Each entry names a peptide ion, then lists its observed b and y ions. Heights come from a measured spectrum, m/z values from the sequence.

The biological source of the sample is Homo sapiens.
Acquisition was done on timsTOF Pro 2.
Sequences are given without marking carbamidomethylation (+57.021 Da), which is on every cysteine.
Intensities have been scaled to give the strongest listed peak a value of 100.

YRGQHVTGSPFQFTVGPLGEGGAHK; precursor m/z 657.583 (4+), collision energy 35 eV
284.172	33	y2
321.659	17	b5(2+)
355.209	17	y3
371.193	71	b6(2+)
377.193	77	b3
433.230	79	y9(2+)
450.228	37	b8(2+)
461.741	92	y10(2+)
469.252	59	y5
493.744	40	b9(2+)
505.252	13	b4
542.270	81	b10(2+)
615.804	100	b11(2+)
642.311	68	b5
655.316	13	y7
679.834	73	b12(2+)
741.379	29	b6
753.368	15	b13(2+)
768.400	47	y8
842.427	67	b7
865.453	28	y9
922.474	45	y10
986.480	13	b9
1021.543	15	y11
1122.590	51	y12
1230.601	43	b11
1358.660	53	b12
1641.838	16	y16

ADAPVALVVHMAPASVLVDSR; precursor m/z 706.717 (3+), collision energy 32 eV
258.108	26	b3
262.151	42	y2
355.161	32	b4
388.219	55	y7(2+)
454.230	33	b5
472.264	42	y9(2+)
476.246	32	y4
552.797	100	b11(2+)
589.330	91	y5
638.351	27	b7
641.832	27	y12(2+)
688.399	22	y6
691.366	47	y13(2+)
737.419	9	b8
740.901	20	y14(2+)
775.431	59	y7
797.443	43	y15(2+)
821.953	21	b17(2+)
832.961	82	y16(2+)
846.468	22	y8
882.495	42	y17(2+)
931.022	40	y18(2+)
943.521	24	y9
966.540	9	y19(2+)
1014.558	9	y10
1024.054	42	y20(2+)
1104.587	9	b11
1145.598	37	y11
1175.624	24	b12
1282.657	10	y12
1381.726	24	y13

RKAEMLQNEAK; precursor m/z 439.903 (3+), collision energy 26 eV
243.145	47	b4(2+)
347.193	27	y3
461.235	12	y4
485.283	51	b4
486.258	57	b8(2+)
550.779	75	b9(2+)
589.294	100	y5
616.324	41	b5
702.378	53	y6
729.408	94	b6